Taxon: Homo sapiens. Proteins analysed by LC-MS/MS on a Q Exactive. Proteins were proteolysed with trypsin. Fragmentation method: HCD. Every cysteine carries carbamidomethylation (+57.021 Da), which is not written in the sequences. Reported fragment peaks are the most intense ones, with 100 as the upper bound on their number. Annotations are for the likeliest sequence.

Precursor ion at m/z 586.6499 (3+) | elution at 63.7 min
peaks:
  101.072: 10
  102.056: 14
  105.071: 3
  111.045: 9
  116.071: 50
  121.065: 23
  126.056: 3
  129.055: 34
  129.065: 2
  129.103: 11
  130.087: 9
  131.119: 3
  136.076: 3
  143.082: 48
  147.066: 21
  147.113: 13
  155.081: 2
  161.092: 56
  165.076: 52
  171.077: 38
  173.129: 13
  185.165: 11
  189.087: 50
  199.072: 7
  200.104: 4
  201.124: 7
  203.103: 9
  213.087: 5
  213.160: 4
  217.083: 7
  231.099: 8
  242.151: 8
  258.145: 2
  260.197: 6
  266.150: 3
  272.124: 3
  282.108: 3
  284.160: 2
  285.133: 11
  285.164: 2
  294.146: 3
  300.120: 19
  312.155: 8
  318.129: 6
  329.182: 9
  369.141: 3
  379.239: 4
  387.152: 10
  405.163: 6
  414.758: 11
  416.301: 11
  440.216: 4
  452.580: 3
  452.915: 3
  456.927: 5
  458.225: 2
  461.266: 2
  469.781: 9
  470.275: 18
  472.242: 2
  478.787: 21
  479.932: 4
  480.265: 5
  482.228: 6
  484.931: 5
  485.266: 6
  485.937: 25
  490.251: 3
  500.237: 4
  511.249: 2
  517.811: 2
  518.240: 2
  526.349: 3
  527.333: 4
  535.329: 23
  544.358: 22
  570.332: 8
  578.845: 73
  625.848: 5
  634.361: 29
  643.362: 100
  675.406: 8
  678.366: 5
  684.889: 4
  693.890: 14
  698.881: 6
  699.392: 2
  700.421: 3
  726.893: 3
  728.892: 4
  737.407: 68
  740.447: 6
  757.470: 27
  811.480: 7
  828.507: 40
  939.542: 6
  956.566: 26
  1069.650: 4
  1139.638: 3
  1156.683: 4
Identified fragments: 643.362 = y11^2+ | 578.845 = y10^2+ | 737.407 = y13^2+ | 161.092 = ST-CO internal | 189.087 = ST internal | 143.082 = b2^2+ | 828.507 = y7 | 171.077 = ST-H2O internal | 634.361 = y11-H2O^2+ | 757.470 = y6 | 956.566 = y8 | 535.329 = y9^2+ | 544.358 = y4 | 478.787 = y8^2+ | 300.120 = STE-H2O internal | 470.275 = y8-NH3^2+ | 102.056 = immonium E | 693.890 = y12^2+ | 147.113 = y1 | 173.129 = SL-CO internal | 414.758 = y7^2+ | 129.103 = y1-H2O | 416.301 = y3 | 101.072 = immonium Q | 203.103 = TE-CO internal | 130.087 = y1-NH3 | 329.182 = SLQ internal | 242.151 = LQ internal | 231.099 = TE internal | 570.332 = y10-NH3^2+ | 811.480 = y7-NH3 | 199.072 = ES-H2O internal | 201.124 = SL internal | 217.083 = ES internal | 939.542 = y8-NH3 | 405.163 = STES internal | 740.447 = y6-NH3 | 260.197 = y2 | 318.129 = STE internal | 213.087 = TE-H2O internal | 728.892 = y13-NH3^2+ | 1069.650 = y9 | 684.889 = y12-H2O^2+ | 527.333 = y4-NH3 | 1156.683 = y10 | 200.104 = QA internal | 379.239 = y6^2+ | 526.349 = y4-H2O | 129.065 = a1 | 458.225 = ESLQ internal
Candidate peptides:
1. [Acetyl]-NKSTESLQANVQRLK | uncertain, 50%
2. NK[Acetyl]STESLQANVQRLK | uncertain, 40%
The fragments leave the site open.
Organism: Homo sapiens
Neutral mass: 1756.928 Da